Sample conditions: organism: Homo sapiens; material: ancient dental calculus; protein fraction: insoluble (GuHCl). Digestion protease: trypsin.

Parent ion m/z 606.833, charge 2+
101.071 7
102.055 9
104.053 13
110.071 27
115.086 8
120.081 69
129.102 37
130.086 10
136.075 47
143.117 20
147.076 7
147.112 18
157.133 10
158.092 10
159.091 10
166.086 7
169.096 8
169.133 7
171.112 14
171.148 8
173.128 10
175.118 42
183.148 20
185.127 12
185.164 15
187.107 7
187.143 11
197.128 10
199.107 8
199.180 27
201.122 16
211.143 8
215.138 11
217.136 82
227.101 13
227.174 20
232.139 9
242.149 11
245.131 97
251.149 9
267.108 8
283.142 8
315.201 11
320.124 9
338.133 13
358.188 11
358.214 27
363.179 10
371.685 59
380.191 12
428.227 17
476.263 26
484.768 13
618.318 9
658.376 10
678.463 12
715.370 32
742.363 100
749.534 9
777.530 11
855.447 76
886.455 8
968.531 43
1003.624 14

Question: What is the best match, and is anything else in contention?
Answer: MLIIHEIMGR - very high, 99%

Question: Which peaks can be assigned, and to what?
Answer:
mz,ion
102.055,E immonium
104.053,M immonium
110.071,H immonium
158.092,y1-NH3
175.118,y1
199.180,int(LI-CO)
217.136,a2
227.174,int(LI)
232.139,y2
245.131,b2
251.149,int(IH)
267.108,int(HE)
358.214,b3
363.179,y3
371.685,y6^2
380.191,int(IHE)
428.227,y7^2
476.263,y4
484.768,y8^2
742.363,y6
855.447,y7
968.531,y8

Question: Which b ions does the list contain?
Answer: b2 and b3.

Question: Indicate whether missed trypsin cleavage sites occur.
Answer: No.

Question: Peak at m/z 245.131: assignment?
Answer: The ion at m/z 245.131 is b2, corresponding to the first 2 residues (ML), charge 1+.